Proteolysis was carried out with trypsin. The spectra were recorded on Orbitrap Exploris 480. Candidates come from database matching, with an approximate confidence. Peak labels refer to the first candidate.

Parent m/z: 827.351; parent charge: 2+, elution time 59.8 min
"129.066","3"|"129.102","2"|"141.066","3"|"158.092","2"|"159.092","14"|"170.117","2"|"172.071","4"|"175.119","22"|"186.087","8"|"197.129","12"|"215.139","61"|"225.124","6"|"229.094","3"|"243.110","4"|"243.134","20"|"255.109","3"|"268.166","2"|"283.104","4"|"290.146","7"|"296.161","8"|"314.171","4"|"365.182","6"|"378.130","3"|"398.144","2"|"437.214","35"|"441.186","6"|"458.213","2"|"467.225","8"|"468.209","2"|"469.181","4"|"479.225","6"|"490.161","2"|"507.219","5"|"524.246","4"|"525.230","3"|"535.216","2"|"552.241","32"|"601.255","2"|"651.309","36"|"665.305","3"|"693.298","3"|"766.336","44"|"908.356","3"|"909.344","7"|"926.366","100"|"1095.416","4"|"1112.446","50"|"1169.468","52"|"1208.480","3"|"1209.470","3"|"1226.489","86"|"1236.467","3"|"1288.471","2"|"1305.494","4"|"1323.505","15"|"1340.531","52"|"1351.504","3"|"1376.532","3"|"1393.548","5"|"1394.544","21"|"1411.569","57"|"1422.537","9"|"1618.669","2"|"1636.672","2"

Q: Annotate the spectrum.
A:
175.119 y1
290.146 y2
437.214 y3
552.241 y4
651.309 y5
766.336 y6
926.366 y7
1112.446 y8
1169.468 y9
1226.489 y10
1340.531 y11
1411.569 y12
243.134 b2
314.171 b3
158.092 y1-NH3
535.216 y4-NH3
908.356 y7-H2O
909.344 y7-NH3
1095.416 y8-NH3
1208.480 y10-H2O
1209.470 y10-NH3
1323.505 y11-NH3
1393.548 y12-H2O
1394.544 y12-NH3
225.124 b2-H2O
296.161 b3-H2O
467.225 b5-H2O
468.209 b5-NH3
524.246 b6-H2O
525.230 b6-NH3
215.139 a2
172.071 int(NG)
186.087 int(AN)
229.094 int(NGG)
243.110 int(ANG)
378.130 int(DFD)
490.161 int(C(cam)DVD)
159.092 immonium W

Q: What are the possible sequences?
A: EIANGGWC(cam)DVDFDR
Match confidence: confident, 99%

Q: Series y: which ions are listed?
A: y1, y2, y3, y4, y5, y6, y7, y8, y9, y10, y11 and y12.

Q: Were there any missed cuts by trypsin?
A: Count: 0.